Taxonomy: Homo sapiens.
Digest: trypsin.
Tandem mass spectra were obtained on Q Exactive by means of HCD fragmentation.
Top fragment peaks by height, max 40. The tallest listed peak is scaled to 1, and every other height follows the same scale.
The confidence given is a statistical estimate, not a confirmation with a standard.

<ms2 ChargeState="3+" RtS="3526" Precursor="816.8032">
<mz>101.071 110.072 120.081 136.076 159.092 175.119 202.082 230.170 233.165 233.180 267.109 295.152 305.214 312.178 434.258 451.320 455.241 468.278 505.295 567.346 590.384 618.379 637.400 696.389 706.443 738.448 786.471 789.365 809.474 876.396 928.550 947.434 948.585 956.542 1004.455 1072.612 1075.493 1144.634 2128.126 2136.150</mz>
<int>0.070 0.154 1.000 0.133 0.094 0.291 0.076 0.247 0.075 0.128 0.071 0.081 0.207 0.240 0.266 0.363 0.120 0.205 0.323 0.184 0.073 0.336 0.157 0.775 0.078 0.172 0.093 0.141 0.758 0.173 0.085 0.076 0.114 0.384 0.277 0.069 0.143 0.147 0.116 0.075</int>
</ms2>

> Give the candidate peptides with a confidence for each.
* (+304.21)-EALPAFRPEANPLTWK(+304.21), probability 99%

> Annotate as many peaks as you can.
451.320  y1
637.400  y2
738.448  y3
948.585  y5
434.258  b1
505.295  b2
618.379  b3
786.471  b5
1072.612  b7-NH3
590.384  a3
120.081  imm. F
159.092  imm. W
305.214  whole tag
Likely co-fragmented peptide: (+304.21)-YVELFLNSTAGASGGAYEHR, charge 3, m/z 816.08; its peaks: y1 175.119, y2 312.178, b2 567.346, b3 696.389, y7 789.365, b4 809.474, y8 876.396, y9 947.434, b5 956.542, y10 1004.455, y11 1075.493